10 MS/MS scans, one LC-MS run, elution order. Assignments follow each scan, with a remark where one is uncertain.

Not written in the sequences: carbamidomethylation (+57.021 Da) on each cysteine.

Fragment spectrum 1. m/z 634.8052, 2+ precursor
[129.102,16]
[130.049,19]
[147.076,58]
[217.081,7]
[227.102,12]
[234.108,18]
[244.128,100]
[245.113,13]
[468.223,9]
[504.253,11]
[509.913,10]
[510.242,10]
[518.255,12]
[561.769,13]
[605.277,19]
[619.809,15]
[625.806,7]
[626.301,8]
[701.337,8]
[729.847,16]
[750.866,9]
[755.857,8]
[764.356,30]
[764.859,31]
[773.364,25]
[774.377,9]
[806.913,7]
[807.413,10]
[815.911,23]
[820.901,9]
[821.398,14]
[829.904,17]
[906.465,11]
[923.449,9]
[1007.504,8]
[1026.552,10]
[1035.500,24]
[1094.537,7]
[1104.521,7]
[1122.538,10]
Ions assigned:
147.076  y1
234.108  y2
906.465  b7
1035.500  b8
518.255  b8++
1122.538  b9
561.769  b9++
130.049  y1-NH3
217.081  y2-NH3
1104.521  b9-H2O
1007.504  a8
1094.537  a9
Sequence: KVRFCTNESQ
Confidence: probable, 90%
Runners-up: none in contention
Calculated mass: 1267.5979 Da
Explained intensity: 30%
From protein: Phospholysine phosphohistidine inorganic pyrophosphate phosphatase (LHPP, Q9H008)
Location: 49-58

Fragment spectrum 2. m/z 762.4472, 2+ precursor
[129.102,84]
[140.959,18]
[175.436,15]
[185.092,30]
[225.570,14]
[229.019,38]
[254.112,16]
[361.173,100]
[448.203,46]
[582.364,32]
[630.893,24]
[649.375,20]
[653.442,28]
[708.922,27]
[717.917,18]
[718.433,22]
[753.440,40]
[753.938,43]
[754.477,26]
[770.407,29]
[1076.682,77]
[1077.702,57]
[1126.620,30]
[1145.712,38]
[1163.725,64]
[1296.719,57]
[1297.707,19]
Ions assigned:
361.173  y4
448.203  y5
770.407  y8
1126.620  y11
1296.719  y13
653.442  b6
1076.682  b10
1163.725  b11
582.364  b11++
630.893  b12++
717.917  b14++
1145.712  b11-H2O
708.922  b14-H2O++
753.440  prec-H2O++
753.938  prec-NH3++
185.092  internal SP
Sequence: KVAVVRTPPKSPSSA
Confidence: confident, 99%
Runners-up: none in contention
Calculated mass: 1522.8831 Da
Explained intensity: 67%
From protein: Microtubule-associated protein tau (MAPT, P10636)
Location: 542-556

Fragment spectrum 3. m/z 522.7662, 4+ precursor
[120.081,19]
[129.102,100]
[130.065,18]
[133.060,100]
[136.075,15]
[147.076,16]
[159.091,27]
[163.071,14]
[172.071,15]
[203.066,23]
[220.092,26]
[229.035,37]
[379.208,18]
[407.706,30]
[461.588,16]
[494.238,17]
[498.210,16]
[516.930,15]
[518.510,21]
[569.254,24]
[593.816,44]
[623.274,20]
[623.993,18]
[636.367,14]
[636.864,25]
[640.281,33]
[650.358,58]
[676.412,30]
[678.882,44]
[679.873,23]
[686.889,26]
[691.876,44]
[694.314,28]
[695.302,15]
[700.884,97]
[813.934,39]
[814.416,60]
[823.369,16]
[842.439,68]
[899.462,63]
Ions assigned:
133.060  y1
220.092  y2
593.816  b10++
650.358  b11++
700.884  b12++
813.934  b14++
842.439  b15++
899.462  b16++
203.066  y2-NH3
691.876  b12-H2O++
518.510  prec-NH3++++
172.071  internal GN
120.081  Imm-F
Sequence: KSSRERPPTFLTPEGNASN
Confidence: probable, 90%
Runners-up: none in contention
Calculated mass: 2087.0396 Da
Explained intensity: 46%
From protein: Neuronal cell adhesion molecule (NRCAM, Q92823)
Location: 261-279

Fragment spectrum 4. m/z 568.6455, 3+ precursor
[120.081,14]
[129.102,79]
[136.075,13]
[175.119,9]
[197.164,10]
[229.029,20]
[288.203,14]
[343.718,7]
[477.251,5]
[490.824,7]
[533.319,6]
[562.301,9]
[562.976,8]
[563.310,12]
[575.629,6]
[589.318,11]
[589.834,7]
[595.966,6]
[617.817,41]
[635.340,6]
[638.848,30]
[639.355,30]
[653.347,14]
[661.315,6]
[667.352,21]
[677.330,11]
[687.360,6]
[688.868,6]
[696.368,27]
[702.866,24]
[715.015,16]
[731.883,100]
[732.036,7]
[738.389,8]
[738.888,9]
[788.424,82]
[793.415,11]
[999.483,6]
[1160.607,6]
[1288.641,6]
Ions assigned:
788.424  y15++
477.251  b4
617.817  b11++
667.352  b12++
702.866  b13++
738.389  b14++
562.976  prec-NH3+++
120.081  Imm-F
136.075  Imm-Y
563.310  prec-NH3+++ iso1
738.888  b14++ iso1
Sequence: KSNFPARAAYQVAALP
Confidence: probable, 90%
Runners-up: none in contention
Calculated mass: 1702.9155 Da
Explained intensity: 33%
From protein: 2-iminobutanoate/2-iminopropanoate deaminase (RIDA, P52758)
Location: 101-116

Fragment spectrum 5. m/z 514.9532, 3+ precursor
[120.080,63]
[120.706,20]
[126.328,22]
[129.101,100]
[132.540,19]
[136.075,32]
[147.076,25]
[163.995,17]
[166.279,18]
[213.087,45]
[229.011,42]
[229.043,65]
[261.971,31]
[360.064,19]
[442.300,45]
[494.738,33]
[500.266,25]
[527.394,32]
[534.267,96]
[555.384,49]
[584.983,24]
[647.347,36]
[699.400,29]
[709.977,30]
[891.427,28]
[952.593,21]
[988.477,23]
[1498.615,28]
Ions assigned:
534.267  y4
647.347  y5
891.427  y7
988.477  y8
494.738  y8++
442.300  b4
555.384  b5
129.101  y1-H2O
Sequence: KLTVLPDEICNLK
Confidence: probable, 90%
Runners-up: none in contention
Calculated mass: 1541.8487 Da
Explained intensity: 40%
From protein: Leucine-rich repeat-containing protein 57 (LRRC57, Q8N9N7)
Location: 73-85

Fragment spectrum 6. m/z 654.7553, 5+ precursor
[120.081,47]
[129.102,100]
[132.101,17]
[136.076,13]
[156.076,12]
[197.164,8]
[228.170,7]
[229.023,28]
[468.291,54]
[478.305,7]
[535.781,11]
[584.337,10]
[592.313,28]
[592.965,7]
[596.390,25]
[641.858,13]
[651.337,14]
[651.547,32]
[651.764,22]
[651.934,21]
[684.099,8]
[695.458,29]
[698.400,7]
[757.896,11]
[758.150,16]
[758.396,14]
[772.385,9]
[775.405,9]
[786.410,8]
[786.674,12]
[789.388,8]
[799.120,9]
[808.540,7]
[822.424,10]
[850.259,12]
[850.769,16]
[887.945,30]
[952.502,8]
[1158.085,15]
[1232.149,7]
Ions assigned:
468.291  y4
596.390  y5
695.458  y6
808.540  y7
478.305  y8++
887.945  y15++
592.313  y15+++
822.424  y21+++
584.337  b10++
1158.085  b20++
772.385  b20+++
120.081  Imm-F
136.076  Imm-Y
Sequence: KIAILHENFTTVKPEDAYEDFIVKPPVR
Confidence: probable, 90%
Runners-up: none in contention
Calculated mass: 3268.7496 Da
Explained intensity: 39%
From protein: Cytoplasmic dynein 1 light intermediate chain 2 (DYNC1LI2, O43237)
Location: 319-346

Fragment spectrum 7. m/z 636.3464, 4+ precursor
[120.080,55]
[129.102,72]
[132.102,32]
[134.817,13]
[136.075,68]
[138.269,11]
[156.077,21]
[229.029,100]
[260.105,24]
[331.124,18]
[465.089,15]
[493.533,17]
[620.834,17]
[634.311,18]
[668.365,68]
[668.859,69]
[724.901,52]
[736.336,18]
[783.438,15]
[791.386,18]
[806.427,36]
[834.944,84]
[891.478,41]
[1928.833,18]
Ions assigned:
132.102  y1
668.365  b13++
724.901  b14++
806.427  b15++
834.944  b16++
891.478  b17++
331.124  internal SEN
136.075  Imm-Y
Sequence: KNLRVGSHITGGDIYGIVSENSLI
Confidence: probable, 90%
Runners-up: none in contention
Calculated mass: 2541.3551 Da
Explained intensity: 44%
From protein: V-type proton ATPase catalytic subunit A (ATP6V1A, P38606)
Location: 139-162

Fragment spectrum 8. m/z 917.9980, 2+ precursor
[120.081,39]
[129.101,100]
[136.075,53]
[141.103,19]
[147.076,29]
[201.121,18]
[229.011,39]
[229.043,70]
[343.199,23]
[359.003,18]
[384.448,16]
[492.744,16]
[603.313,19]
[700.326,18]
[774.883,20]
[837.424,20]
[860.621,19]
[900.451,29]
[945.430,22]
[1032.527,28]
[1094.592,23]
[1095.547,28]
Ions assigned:
147.076  y1
343.199  b3
603.313  b5
1094.592  b10
136.075  Imm-Y
Sequence: KDVPYPPPLSPAIEAIQ
Confidence: probable, 90%
Runners-up: none in contention
Calculated mass: 1833.9877 Da
Explained intensity: 22%
From protein: Prostaglandin reductase 2 (PTGR2, Q8N8N7)
Location: 261-277

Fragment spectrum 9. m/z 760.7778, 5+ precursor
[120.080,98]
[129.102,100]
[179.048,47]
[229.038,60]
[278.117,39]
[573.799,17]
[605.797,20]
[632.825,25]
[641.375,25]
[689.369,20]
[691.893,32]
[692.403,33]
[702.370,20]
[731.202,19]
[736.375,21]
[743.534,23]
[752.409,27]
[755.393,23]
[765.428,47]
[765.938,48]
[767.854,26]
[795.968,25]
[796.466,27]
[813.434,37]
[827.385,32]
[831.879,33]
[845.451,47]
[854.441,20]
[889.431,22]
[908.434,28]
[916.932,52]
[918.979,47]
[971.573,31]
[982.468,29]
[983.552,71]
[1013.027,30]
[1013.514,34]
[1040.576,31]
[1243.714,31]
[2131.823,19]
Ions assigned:
983.552  y8
641.375  y11++
691.893  y12++
765.428  y13++
845.451  y14++
918.979  y15++
1013.027  y17++
767.854  b13++
831.879  b14++
916.932  b16++
982.468  b17++
908.434  b16-NH3++
120.080  Imm-F
Sequence: KEGSTHNWQHITDQIGMFCFTGLKPEQVERLI
Confidence: probable, 90%
Runners-up: none in contention
Calculated mass: 3798.8610 Da
Explained intensity: 40%
From protein: Aspartate aminotransferase, mitochondrial (GOT2, P00505)
Location: 364-395

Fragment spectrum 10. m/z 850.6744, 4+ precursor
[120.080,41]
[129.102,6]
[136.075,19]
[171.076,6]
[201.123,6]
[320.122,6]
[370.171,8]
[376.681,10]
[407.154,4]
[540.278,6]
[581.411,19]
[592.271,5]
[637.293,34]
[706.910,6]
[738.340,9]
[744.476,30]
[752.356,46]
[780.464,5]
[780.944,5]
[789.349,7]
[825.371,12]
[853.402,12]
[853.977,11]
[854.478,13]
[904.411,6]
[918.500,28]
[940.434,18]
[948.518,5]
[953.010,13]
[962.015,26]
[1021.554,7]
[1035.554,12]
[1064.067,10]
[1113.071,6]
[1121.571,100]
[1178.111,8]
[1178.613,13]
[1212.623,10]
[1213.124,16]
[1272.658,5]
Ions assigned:
407.154  y3
129.102  b2++
1021.554  b18++
Sequence: KKRRTSSQSIGQVMPNSRQEDPGPIQSQME
Confidence: possible, 60%
Runners-up: something else (possible, 40%)

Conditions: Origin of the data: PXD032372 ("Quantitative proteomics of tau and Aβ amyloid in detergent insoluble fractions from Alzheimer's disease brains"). This sample is of Homo sapiens origin. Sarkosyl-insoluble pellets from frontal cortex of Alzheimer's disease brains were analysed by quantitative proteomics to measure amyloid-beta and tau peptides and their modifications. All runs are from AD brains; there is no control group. Recorded for this sample: material: frontal cortex; clinical group: Alzheimer's disease. Proteolytic enzyme: Lys-N. Instrument = Orbitrap Eclipse; fragmentation = HCD.